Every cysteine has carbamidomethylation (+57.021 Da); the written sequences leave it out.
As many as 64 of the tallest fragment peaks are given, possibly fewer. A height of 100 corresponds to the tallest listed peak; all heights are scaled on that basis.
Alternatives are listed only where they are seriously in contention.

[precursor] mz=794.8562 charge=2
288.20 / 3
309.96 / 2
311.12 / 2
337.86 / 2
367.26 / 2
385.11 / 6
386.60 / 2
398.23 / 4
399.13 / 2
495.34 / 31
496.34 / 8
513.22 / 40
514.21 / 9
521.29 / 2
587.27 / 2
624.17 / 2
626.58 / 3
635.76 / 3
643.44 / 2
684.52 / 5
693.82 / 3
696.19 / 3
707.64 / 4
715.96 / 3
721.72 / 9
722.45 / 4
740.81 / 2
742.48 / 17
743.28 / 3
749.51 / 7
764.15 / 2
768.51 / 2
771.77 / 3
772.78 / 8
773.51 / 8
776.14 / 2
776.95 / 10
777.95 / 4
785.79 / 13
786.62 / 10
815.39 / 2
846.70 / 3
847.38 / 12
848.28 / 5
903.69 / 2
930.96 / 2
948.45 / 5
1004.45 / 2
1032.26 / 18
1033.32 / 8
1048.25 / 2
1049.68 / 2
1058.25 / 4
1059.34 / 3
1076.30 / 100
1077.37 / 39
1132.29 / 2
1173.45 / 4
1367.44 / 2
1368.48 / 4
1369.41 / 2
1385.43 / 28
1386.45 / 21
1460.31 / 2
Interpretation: TGQECRDTQPPDGK - 0.99
PTMs: only the fixed ones | Molecular formula: C62H101N21O26S | Precursor error: +2.0 ppm | Cleavages seen: 6 of 13 | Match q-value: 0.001 | Protein's organism: Homo sapiens | Measured neutral mass: 1587.698 Da
Fragment matches:
b9: 1076.30
y5: 513.22
b9 isotope: 1077.37
y5-H2O: 495.34
b12: 1385.43
b12 isotope: 1386.45
y7: 742.48
p-H2O^2+: 785.79
b7: 847.38
y5 isotope: 514.21
b13^2+: 721.72
y5-H2O isotope: 496.34
b8: 948.45
b7 isotope: 848.28
b12-NH3: 1368.48
b9-H2O: 1058.25
y12^2+: 715.96
y6-NH3: 624.17
b12-NH3 isotope: 1369.41

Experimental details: Sampled organism(s): Homo sapiens. The sample was digested using trypsin. Data acquired on LTQ Orbitrap Velos. Fragment masses are of low resolution, good to about 0.5 m/z.